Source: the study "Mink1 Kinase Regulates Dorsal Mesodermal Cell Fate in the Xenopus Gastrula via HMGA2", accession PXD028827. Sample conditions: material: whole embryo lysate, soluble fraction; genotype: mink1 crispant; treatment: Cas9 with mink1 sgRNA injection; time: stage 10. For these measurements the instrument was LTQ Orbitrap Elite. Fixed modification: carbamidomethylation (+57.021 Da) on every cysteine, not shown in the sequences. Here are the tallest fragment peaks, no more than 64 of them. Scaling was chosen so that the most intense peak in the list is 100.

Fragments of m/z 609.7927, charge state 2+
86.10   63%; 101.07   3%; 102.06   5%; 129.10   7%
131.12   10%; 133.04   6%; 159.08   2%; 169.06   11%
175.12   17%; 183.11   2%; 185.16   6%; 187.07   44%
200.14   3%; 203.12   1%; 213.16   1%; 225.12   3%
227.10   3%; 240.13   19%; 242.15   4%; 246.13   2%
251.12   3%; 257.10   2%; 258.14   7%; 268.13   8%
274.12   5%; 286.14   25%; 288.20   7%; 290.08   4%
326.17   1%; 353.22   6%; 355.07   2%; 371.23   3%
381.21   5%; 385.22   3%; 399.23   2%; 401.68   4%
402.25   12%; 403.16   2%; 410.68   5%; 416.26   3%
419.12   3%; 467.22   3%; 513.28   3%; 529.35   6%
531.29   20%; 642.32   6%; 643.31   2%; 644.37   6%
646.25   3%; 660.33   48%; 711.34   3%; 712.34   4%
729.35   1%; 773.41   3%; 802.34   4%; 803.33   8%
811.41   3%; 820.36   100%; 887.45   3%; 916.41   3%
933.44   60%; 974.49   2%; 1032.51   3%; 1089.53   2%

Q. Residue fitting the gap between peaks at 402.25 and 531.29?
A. That is a gap of 129.04, so it matches glutamate (E) (residue mass 129.04).

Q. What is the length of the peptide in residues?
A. It contains 10 residues.

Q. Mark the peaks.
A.
| m/z | ion |
|---|---|
| 175.12 | y1 |
| 288.20 | y2 |
| 402.25 | y3 |
| 531.29 | y4 |
| 660.33 | y5 |
| 820.36 | y6 |
| 410.68 | y6 2+ |
| 933.44 | y7 |
| 467.22 | y7 2+ |
| 1032.51 | y8 |
| 1089.53 | y9 |
| 187.07 | b2 |
| 286.14 | b3 |
| 385.22 | y3-NH3 |
| 513.28 | y4-H2O |
| 642.32 | y5-H2O |
| 643.31 | y5-NH3 |
| 802.34 | y6-H2O |
| 803.33 | y6-NH3 |
| 401.68 | y6-H2O 2+ |
| 916.41 | y7-NH3 |
| 169.06 | b2-H2O |
| 268.13 | b3-H2O |
| 381.21 | b4-H2O |
| 102.06 | a1 |
| 159.08 | a2 |
| 258.14 | a3 |
| 185.16 | internal VL-CO |
| 213.16 | internal VL |
| 246.13 | internal LC-CO |
| 274.12 | internal LC |
| 290.08 | internal CE |
| 403.16 | internal LCE |
| 419.12 | internal CEE |
| 86.10 | immonium L/I |
| 133.04 | immonium C(cam) |

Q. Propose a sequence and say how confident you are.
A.
* EGVLCEENLR [99%]

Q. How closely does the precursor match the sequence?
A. Calculated m/z 609.7928 implies an error of -0.2 ppm.

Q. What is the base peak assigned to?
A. The annotation at m/z 820.36 is y6, which stands for the last 6 residues (CEENLR), charge 1+.